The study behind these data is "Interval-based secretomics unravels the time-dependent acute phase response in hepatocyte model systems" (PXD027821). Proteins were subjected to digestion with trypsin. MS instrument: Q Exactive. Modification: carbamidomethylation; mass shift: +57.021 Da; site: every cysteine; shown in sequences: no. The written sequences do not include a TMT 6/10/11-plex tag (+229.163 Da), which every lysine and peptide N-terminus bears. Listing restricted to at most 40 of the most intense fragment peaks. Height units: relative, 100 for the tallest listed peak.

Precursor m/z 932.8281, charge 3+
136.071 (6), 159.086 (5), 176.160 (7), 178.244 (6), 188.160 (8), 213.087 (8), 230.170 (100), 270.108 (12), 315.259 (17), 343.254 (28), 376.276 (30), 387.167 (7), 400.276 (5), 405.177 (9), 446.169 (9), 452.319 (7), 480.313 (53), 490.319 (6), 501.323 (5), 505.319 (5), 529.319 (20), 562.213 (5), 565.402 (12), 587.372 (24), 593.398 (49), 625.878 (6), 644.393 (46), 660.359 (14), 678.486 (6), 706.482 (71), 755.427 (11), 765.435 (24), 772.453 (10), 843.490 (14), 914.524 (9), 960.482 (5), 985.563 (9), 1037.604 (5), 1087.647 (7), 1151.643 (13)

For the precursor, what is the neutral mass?
2795.462 Da, which is the difference m/z − 1.00728 multiplied by 3.

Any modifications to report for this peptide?
Yes. The peptide carries the following: oxidation on M7.

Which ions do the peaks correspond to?
376.276 = y1, 490.319 = y2, 587.372 = y3, 644.393 = y4, 772.453 = y5, 843.490 = y6, 914.524 = y7, 985.563 = y8, 343.254 = b1, 480.313 = b2, 593.398 = b3, 706.482 = b4, 1037.604 = b7, 1151.643 = b8, 755.427 = y5-NH3, 1087.647 = b8-CH4SO, 315.259 = a1, 452.319 = a2, 565.402 = a3, 678.486 = a4, 213.087 = PD internal, 270.108 = PDG internal, 446.169 = PSM(+15.99)N internal, 562.213 = PDGYE internal, 230.170 = cleaved tag

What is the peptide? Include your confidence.
IHILPSM(+15.99)NPDGYEVAAAQGPNK, probability 90%; IHILP(+15.99)SMNPDGYEVAAAQGPNK, probability 5%
Too few site-determining ions to place the modification firmly.

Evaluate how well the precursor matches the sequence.
The expected m/z is 932.8300, making the error -2.0 ppm.